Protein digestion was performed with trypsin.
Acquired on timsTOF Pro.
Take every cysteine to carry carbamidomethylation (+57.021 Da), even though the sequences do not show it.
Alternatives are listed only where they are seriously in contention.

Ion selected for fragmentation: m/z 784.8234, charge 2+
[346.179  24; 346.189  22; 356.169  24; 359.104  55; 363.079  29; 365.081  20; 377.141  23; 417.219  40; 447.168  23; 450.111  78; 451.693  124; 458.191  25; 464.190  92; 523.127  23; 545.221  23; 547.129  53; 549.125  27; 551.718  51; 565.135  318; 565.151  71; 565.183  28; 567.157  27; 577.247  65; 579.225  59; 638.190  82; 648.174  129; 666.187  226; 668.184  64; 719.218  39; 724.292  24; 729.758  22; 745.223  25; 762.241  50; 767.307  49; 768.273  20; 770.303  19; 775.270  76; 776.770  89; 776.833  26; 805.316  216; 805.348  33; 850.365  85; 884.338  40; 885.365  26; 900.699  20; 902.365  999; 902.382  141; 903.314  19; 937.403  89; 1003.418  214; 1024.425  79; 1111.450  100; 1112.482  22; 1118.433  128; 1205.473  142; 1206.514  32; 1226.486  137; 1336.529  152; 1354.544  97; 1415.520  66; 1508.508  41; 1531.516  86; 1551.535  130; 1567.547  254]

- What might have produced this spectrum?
  DVQDSSSCLCANGR
How sure: almost certain, 99%

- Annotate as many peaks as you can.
  1336.529 y12-H2O
1205.473 b11-H2O
1226.486 y11
1111.450 y10
1354.544 y12
937.403 y8
850.365 y7
1024.425 y9
577.247 y5
417.219 y4
458.191 b4
346.179 y3
545.221 b5

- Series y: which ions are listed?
  y3, y4, y5, y7, y8, y9, y10, y11 and y12.

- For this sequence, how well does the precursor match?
  The m/z should be 784.8250 in theory, so the error is -2.1 ppm.

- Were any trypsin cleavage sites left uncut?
  The peptide contains none.